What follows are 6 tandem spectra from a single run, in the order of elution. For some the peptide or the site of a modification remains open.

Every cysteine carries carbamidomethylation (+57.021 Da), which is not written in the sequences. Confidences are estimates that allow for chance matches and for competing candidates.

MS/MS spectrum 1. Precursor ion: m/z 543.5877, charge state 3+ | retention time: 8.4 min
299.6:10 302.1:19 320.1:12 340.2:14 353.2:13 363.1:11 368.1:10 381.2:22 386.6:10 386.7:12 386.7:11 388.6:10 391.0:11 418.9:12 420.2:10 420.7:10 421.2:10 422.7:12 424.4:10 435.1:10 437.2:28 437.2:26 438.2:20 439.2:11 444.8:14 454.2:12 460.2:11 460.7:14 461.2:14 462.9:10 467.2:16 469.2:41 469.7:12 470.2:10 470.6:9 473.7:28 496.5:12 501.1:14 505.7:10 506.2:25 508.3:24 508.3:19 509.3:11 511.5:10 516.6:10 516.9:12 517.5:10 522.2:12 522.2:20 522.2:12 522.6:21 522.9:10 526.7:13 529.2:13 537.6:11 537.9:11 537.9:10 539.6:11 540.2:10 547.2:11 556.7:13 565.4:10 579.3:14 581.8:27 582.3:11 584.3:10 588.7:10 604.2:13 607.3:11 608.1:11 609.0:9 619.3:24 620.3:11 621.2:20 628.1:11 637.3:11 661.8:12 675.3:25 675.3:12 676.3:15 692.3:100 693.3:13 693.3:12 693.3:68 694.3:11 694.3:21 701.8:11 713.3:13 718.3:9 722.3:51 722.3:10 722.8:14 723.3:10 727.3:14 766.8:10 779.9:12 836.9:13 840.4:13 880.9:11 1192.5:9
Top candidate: ANSGHPGAPM[Oxidation]GQAPIAH
Chance of being right: 99%
Calculated mass: 1627.7525 Da; Cleavages seen: 10 of 16; Observed mass: 1627.741 Da; Specificity: one end was not made by the enzyme
Fragment assignments:
mz,ion
340.2,y3 +IAH
437.2,y4 +P
508.3,y5 +A
693.3,y7 +GQ
840.4,y8 +M[Oxidation]
420.7,y8++
581.8,y12++
722.3,y15++ +SGH
467.2,b5
621.2,b7 +PG
692.3,b8 +A
1192.5,b13
701.8,b15++ +PI
619.3,y6-NH3
547.2,b6-NH3
604.2,b7-NH3
469.2,y9++ or b10++
620.3,y6-NH3 13C
694.3,y7 13C

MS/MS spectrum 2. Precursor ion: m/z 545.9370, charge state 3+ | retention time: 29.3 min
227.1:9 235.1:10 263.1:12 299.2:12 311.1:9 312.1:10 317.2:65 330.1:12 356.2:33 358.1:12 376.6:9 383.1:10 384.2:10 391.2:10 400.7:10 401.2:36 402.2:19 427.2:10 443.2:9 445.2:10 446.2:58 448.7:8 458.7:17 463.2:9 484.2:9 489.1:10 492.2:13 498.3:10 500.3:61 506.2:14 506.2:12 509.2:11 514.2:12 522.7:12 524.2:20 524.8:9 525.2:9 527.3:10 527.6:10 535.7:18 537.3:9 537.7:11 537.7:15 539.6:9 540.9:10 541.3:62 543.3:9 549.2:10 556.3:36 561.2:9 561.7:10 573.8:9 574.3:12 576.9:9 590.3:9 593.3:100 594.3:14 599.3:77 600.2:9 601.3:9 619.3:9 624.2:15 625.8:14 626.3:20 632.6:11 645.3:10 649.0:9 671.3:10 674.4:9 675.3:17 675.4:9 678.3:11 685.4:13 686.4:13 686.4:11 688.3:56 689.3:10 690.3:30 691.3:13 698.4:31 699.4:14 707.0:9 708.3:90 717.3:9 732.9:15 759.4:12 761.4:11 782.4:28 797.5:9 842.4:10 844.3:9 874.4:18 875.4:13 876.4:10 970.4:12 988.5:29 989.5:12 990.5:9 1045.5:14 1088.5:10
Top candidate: VADVYVNDAFGTAHR with an M+1 precursor
Chance of being right: 99%
Calculated mass: 1633.7849 Da; Cleavages seen: 11 of 14; Observed mass: 1634.789 Da (M+1 peak)
Fragment assignments:
mz,ion
312.1,y2 +HR
383.1,y3 +A
484.2,y4 +T
541.3,y5 +G
688.3,y6 +F
759.4,y7 +A
874.4,y8 +D
988.5,y9 +N
625.8,y11++ +YV
675.3,y12++ +V
732.9,y13++ +D
761.4,b7
689.3,y6 13C
875.4,y8 13C
989.5,y9 13C

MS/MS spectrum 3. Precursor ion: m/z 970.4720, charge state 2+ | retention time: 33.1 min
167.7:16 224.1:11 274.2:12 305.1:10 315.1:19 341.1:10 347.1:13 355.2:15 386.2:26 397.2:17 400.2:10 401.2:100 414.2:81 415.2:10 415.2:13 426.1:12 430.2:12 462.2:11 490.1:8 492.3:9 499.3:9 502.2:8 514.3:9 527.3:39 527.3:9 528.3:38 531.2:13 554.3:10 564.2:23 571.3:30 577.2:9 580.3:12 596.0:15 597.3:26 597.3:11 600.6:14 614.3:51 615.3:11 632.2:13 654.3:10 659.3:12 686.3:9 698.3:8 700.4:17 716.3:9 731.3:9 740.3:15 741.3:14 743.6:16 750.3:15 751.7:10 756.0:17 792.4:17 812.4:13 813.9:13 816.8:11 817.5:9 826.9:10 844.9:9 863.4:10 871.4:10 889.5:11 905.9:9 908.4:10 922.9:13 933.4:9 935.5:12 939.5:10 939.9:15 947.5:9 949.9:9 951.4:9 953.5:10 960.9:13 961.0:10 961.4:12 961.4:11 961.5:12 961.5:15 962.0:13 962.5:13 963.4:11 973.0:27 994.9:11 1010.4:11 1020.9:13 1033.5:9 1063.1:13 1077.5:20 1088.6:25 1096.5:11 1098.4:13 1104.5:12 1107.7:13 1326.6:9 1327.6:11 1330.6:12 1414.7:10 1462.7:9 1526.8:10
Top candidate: SNIVLSGGTTM[Oxidation]YEGLPER
Chance of being right: 99%
Calculated mass: 1938.9357 Da; Cleavages seen: 10 of 17; Observed mass: 1938.929 Da; Specificity: one end was not made by the enzyme
Fragment assignments:
mz,ion
401.2,y3 +PER
514.3,y4 +L
571.3,y5 +G
700.4,y6 +E
863.4,y7 +Y
1010.4,y8 +M[Oxidation]
1326.6,y12
1526.8,y14 +LS
315.1,b3 +SNI
414.2,b4 +V
527.3,b5 +L
614.3,b6 +S
1077.5,b11
554.3,y5-NH3
397.2,b4-NH3
597.3,b6-NH3
654.3,b7-NH3
812.4,b9-NH3
386.2,a4
499.3,a5
961.5,precursor-H2O++
415.2,b4 13C
615.3,b6 13C

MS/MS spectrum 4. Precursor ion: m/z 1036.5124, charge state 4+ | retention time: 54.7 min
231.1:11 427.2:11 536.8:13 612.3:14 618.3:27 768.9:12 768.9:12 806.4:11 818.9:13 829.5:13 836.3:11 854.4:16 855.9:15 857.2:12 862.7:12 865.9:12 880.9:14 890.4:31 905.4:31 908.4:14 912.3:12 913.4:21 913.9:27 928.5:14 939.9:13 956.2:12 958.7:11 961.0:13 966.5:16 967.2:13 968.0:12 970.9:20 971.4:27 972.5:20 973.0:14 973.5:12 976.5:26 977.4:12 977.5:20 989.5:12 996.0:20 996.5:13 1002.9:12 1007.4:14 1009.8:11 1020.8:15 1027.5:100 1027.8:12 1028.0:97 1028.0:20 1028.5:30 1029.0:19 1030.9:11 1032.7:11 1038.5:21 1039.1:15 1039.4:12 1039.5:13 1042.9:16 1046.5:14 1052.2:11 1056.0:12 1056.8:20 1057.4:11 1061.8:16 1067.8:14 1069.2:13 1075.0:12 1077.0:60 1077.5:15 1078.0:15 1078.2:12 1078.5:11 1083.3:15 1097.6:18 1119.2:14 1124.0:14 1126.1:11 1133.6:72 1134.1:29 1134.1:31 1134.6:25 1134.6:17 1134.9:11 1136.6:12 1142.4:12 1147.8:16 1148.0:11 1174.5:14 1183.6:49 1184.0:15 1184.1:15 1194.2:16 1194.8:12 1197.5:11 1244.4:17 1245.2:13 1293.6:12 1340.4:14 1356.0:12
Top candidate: unknown
Observed mass: 4142.020 Da

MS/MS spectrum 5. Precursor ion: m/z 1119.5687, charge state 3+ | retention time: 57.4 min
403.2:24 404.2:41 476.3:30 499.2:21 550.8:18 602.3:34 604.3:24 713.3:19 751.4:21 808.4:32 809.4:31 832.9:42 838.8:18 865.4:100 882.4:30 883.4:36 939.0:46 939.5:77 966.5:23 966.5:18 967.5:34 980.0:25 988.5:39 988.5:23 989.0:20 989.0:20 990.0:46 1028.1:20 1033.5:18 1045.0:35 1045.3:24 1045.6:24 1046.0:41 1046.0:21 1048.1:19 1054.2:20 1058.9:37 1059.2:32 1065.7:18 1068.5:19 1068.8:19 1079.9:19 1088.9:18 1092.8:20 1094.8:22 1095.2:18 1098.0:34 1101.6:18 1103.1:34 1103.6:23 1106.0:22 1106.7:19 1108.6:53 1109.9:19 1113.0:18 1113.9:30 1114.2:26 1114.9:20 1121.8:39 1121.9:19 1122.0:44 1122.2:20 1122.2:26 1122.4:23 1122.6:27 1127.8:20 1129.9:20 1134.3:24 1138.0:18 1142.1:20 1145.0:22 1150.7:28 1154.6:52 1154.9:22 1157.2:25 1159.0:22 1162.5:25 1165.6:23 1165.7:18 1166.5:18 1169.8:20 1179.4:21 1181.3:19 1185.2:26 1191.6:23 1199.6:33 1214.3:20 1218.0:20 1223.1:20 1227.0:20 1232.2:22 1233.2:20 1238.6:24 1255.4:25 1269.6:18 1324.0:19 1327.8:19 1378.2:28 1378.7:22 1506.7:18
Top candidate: FIK[GG]NMITGTSQADAAVLVIDSTTGGFEAGISK
Chance of being right: 80%
Observed mass: 3355.684 Da
Fragment assignments:
mz,ion
404.2,y4
604.3,y6 +EA
751.4,y7 +F
808.4,y8 +G
865.4,y9 +G
966.5,y10 +T
1154.6,y12 +ST
1269.6,y13 +D
883.4,y18++
1169.8,y24++
832.9,b15++
939.0,b17++ +VL
988.5,b18++ +V
1045.0,b19++ +I
1103.6,b9-NH3
1113.9,precursor-H2O+++

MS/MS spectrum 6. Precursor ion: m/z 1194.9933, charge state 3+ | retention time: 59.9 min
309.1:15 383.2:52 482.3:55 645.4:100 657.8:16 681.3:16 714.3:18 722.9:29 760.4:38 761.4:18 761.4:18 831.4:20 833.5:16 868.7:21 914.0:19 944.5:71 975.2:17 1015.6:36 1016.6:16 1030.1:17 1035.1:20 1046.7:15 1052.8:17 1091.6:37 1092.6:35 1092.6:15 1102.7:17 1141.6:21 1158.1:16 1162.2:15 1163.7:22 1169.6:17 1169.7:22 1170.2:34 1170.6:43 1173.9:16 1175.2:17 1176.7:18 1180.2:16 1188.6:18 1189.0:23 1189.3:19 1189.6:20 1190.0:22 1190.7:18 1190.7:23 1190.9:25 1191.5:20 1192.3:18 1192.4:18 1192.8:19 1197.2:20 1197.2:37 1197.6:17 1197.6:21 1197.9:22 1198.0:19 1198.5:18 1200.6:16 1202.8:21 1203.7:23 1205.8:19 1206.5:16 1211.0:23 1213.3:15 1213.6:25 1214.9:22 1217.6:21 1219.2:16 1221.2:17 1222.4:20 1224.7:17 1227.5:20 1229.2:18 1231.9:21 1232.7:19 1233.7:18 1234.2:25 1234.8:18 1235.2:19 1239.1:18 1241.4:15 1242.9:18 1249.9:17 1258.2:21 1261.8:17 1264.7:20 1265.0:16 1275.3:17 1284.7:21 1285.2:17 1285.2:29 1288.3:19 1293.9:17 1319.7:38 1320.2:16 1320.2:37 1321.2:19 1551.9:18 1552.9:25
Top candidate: VLVAVYDALATQGVLLEGTLLKPNMVTPGVDSGIK with an M+1 precursor
Chance of being right: 55%
Competing matches: VLVAVYDALATQ[Deamidated]GVLLEGTLLKPNMVTPGVDSGIK (25%)
Deamidation and a 13C precursor both add about 1 Da.
Observed mass: 3581.958 Da (M+1 peak)
Fragment assignments (first sequence):
mz,ion
1217.6,y12
657.8,y13++ +P
914.0,y18++
1035.1,y20++ +LE
1091.6,y21++ +L
1141.6,y22++ +V
1170.2,y23++ +G
1319.7,y26++ +ATQ
383.2,b4
482.3,b5 +V
645.4,b6 +Y
760.4,b7 +D
831.4,b8 +A
944.5,b9 +L
1015.6,b10 +A
1200.6,y12-NH3
1284.7,b13-NH3 or y25++
1189.0,precursor-H2O+++
761.4,b7 13C
1016.6,b10 13C

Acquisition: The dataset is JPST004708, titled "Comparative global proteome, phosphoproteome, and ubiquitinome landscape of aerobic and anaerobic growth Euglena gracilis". The analysed material came from Euglena gracilis. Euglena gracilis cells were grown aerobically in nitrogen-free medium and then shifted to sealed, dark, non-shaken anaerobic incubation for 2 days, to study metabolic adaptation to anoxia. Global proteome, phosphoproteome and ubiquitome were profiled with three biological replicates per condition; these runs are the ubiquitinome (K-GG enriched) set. Conditions of this sample: strain: NIES-48; material: cells; treatment: anaerobic (sealed, dark, no shaking, 2 days); medium: nitrogen-free modified Cramer-Myers medium pH 3.5; extract: K-epsilon-GG ubiquitin remnant peptide enrichment; method: timsTOF HT, 60 min gradient, DDA. Proteolysis: trypsin. The fragment scans are low resolution (about ±0.5 m/z).